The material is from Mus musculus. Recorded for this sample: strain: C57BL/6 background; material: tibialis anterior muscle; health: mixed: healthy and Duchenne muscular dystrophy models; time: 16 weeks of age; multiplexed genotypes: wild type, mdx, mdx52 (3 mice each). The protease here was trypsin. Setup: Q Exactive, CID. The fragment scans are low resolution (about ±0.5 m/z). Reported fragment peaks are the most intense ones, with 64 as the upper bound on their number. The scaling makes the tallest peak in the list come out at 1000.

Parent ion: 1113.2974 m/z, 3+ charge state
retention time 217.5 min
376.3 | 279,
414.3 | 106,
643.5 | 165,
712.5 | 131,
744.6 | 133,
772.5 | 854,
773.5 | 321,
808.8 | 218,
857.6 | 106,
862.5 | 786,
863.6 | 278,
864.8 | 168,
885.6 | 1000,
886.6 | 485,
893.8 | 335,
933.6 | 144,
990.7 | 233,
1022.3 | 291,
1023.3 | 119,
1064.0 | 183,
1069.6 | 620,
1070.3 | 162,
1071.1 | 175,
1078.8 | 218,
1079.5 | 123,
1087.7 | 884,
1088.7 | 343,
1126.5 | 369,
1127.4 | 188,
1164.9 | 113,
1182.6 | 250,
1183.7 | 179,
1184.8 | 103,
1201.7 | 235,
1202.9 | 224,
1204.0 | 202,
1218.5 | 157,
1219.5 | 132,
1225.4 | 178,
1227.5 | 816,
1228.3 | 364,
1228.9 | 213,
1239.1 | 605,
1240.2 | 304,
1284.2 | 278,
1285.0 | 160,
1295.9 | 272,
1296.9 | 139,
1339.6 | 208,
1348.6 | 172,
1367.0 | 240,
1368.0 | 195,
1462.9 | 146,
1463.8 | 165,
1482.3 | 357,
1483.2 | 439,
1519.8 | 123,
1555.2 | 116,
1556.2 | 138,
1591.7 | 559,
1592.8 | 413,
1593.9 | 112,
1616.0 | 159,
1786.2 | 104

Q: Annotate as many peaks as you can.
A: y(1) (376.3), b(2) (414.3), b(4) (643.5), a(5) (744.6), b(5) (772.5), b(5)+i (773.5), y(11)^2 (808.8), y(5) (862.5), y(5)+i (863.6), b(6) (885.6), b(6)+i (886.6), y(13)^2 (893.8), y(6) (933.6), y(7) (990.7), y(16)^2 (1022.3), y(17)^2 (1078.8), y(8) (1087.7), y(8)+i (1088.7), b(18)^2 (1126.5), y(9) (1201.7), y(9)+i (1202.9), y(20)-H2O^2 (1218.5), y(20)^2 (1227.5), b(21)^2 (1239.1), y(21)^2 (1284.2), b(10) (1295.9), b(10)+i (1296.9), y(22)-H2O^2 (1339.6), y(22)^2 (1348.6), y(24)^2 (1462.9), b(25)^2 (1482.3), y(25)^2 (1519.8), y(11) (1616.0), y(13) (1786.2)

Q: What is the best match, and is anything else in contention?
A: [+229.1629]-AITQELPSLLGSIGLGK[+229.1629]NPGAPNC[+57.0215]DK[+229.1629]
Match confidence: 99%

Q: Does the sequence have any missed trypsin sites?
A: Count: 1. Location: after K17.

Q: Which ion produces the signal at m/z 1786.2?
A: The peak at m/z 1786.2 is assigned to y(13), which represents the last 13 residues (GLGKNPGAPNCDK), charge 1+.